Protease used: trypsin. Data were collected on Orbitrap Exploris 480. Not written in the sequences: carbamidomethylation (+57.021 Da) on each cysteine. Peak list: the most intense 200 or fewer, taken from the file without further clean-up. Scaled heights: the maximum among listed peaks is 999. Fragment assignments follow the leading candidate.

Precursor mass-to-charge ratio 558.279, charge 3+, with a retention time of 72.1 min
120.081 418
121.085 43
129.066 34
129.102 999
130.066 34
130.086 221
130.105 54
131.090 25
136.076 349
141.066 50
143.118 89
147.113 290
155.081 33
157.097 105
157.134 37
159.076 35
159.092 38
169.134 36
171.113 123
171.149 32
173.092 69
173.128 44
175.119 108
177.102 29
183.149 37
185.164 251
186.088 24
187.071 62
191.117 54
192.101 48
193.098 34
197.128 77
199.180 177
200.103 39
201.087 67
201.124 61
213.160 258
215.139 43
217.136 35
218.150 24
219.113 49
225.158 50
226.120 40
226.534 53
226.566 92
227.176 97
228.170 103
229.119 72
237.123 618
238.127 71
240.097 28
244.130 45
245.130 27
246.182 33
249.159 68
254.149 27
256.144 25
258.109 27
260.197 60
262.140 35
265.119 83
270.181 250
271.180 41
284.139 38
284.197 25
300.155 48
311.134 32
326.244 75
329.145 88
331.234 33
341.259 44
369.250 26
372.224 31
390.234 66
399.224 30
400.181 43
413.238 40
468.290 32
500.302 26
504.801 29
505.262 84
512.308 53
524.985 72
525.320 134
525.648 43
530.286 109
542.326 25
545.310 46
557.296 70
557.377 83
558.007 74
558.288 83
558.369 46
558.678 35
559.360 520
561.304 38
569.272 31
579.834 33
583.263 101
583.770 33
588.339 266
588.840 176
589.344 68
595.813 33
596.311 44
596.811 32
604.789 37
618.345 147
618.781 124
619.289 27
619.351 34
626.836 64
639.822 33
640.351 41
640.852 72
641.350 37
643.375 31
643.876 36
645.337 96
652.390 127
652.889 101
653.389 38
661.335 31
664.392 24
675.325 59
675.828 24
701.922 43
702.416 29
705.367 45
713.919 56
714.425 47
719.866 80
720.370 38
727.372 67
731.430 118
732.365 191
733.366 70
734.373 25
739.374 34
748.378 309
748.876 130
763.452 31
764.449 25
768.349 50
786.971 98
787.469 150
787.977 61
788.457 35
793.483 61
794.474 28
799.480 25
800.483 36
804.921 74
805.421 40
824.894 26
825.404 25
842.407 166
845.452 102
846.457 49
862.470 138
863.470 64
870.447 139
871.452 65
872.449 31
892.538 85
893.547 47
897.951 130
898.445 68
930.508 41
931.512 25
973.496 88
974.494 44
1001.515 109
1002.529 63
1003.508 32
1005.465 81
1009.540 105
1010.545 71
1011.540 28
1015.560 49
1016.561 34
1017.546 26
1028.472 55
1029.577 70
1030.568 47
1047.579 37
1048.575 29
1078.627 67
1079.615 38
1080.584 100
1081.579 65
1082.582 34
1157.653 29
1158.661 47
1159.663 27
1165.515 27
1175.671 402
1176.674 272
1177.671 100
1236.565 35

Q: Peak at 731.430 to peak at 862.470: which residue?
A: For a gap of 131.040, the match is methionine (M), with residue mass 131.040.

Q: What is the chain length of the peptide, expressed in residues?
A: The peptide has 14 residues.

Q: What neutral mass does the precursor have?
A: That works out to 1671.815 Da: (m/z − 1.00728) × 3.

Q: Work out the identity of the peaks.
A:
120.081 → Imm-F
121.085 → Imm-F 13C
129.102 → y1-H2O
130.086 → y1-NH3
130.105 → y1-H2O 13C
131.090 → y1-NH3 13C
136.076 → Imm-Y
147.113 → y1
237.123 → a2
238.127 → a2 13C
244.130 → y2-H2O
262.140 → y2
265.119 → b2
311.134 → AEQ-H2O internal
329.145 → AEQ internal
372.224 → y3-H2O
390.234 → y3
400.181 → AEQA internal
505.262 → y4
595.813 → y10-H2O++
596.311 → y10-NH3++
596.811 → y10-NH3++ 13C
618.345 → y5
619.351 → y5 13C
731.430 → y6
862.470 → y7
863.470 → y7 13C
1009.540 → y8
1010.545 → y8 13C
1011.540 → y8 13C2
1080.584 → y9
1081.579 → y9 13C
1082.582 → y9 13C2

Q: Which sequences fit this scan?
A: TYAEQAFMILDKDK (secure)
Further peaks fit a co-eluting peptide: VGLVKPWVFRPFVK, 3+, precursor 558.01. Ions: b2 157.097, y2 246.182, b3 270.181, b4 369.250, y7 892.538, y8 1078.627, y9 1175.671